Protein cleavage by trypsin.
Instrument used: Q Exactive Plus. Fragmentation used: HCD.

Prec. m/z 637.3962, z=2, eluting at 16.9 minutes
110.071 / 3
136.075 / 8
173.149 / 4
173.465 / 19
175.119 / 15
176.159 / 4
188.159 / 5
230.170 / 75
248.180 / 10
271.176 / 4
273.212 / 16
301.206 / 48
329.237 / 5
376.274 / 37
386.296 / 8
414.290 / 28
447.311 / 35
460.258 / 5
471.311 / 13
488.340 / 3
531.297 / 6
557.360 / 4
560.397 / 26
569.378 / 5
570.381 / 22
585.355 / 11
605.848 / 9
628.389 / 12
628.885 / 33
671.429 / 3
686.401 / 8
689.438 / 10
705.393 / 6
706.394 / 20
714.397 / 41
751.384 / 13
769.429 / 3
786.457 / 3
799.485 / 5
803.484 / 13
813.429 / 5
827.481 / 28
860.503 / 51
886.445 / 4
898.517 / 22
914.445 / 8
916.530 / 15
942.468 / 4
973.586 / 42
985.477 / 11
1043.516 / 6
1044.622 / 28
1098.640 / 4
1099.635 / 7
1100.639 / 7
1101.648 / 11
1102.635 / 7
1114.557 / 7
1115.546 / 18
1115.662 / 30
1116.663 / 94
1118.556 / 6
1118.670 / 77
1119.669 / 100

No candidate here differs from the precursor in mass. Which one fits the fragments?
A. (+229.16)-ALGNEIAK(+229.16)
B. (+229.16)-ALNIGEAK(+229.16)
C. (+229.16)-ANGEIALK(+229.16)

Select A ((+229.16)-ALGNEIAK(+229.16)).

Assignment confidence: confident
Marked peaks: [(376.274, "y_1"), (447.311, "y_2"), (560.397, "y_3"), (689.438, "y_4"), (803.484, "y_5"), (860.503, "y_6"), (973.586, "y_7"), (301.206, "b_1"), (414.290, "b_2"), (471.311, "b_3"), (585.355, "b_4"), (714.397, "b_5"), (827.481, "b_6"), (898.517, "b_7"), (671.429, "y_4-H2O"), (786.457, "y_5-NH3"), (273.212, "a_1"), (386.296, "a_2"), (557.360, "a_4"), (686.401, "a_5"), (799.485, "a_6"), (628.389, "p-H2O++"), (628.885, "p-NH3++"), (230.170, "intact tag")]
Another precursor seems to contribute: (+229.16)-TEAYGYAIR (2+), giving y_1 175.119, b_2 460.258, b_3 531.297, b_5 751.384, y_7 813.429, b_6 914.445, y_8 942.468, b_7 985.477